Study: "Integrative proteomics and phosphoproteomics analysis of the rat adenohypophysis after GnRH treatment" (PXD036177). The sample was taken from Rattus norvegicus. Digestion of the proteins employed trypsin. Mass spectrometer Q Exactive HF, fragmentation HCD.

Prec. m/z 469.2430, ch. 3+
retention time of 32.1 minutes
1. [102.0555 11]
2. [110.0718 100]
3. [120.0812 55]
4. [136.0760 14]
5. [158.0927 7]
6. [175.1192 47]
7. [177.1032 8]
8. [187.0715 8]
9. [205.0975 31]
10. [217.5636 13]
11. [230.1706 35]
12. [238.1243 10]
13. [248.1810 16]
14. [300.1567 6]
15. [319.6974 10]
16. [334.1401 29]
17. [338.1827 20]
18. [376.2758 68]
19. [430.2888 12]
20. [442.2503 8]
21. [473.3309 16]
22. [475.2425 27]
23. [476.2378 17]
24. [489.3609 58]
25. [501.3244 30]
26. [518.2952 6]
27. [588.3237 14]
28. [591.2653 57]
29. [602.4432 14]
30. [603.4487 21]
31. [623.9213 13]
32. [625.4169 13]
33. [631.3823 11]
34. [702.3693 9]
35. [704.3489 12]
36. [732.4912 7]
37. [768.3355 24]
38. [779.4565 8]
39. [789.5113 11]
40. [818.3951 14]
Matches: {"(+229.16)-MDDLNLHYR": "secure"}
Modifications: a TMT 6/10/11-plex tag on the N-terminus
Chemical formula: C58[13C]4H97N16[15N]O18S
Calculated mass: 1404.7023 Da
Explained intensity: 43%
Cleavages seen: 7 of 8
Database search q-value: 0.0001
Taxon: Rattus norvegicus
Neutral mass: 1404.707 Da
Order not shown by the fragments: M1-D2
Peak labels: 175.12 = y1, 338.18 = y2, 475.24 = y3, 238.12 = y3^2, 588.32 = y4, 702.37 = y5, 476.24 = b2, 591.27 = b3, 704.35 = b4, 818.40 = b5, 158.09 = y1-17, 110.07 = imm(H), 136.08 = imm(Y), 230.17 = whole tag